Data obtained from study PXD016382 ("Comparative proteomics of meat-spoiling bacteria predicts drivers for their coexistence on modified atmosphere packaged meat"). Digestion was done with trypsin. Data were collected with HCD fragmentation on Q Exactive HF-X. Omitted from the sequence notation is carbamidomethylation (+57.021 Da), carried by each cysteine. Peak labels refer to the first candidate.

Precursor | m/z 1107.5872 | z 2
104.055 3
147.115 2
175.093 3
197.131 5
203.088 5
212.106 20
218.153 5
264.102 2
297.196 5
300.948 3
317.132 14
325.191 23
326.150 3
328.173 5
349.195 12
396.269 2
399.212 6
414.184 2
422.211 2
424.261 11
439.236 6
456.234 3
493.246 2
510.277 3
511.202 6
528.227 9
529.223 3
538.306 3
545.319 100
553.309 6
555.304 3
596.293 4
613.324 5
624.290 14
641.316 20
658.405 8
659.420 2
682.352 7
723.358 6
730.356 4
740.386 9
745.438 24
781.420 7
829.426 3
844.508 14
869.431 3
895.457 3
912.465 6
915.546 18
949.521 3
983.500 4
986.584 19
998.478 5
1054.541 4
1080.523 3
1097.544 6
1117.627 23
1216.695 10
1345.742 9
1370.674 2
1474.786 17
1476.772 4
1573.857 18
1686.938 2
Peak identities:
147.12  y1
218.15  y2
349.20  y3
545.32  y5
658.41  y6
745.44  y7
844.51  y8
915.55  y9
986.58  y10
1117.63  y11
1216.70  y12
1345.74  y13
1474.79  y14
1573.86  y15
1686.94  y16
949.52  y18^2+
203.09  b2
317.13  b3
414.18  b4
528.23  b5
641.32  b6
740.39  b7
869.43  b8
998.48  b9
1097.54  b10
1370.67  b13
511.20  b5-NH3
624.29  b6-NH3
723.36  b7-NH3
1080.52  b10-NH3
175.09  a2
613.32  a6
197.13  internal PV
212.11  internal NP
325.19  internal PNI
326.15  internal NPN
328.17  internal PVM
399.21  internal PVMA
424.26  internal PNIV
439.24  internal NPNI
553.31  internal PNIVE
682.35  internal PNIVEE
104.06  imm M
Peptide: MANPNIVEEVMAAVSIPVMAK - near certain, 99%
Error: +15.4 ppm; Explained intensity: 87%; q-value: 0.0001; Neutral mass: 2213.160 Da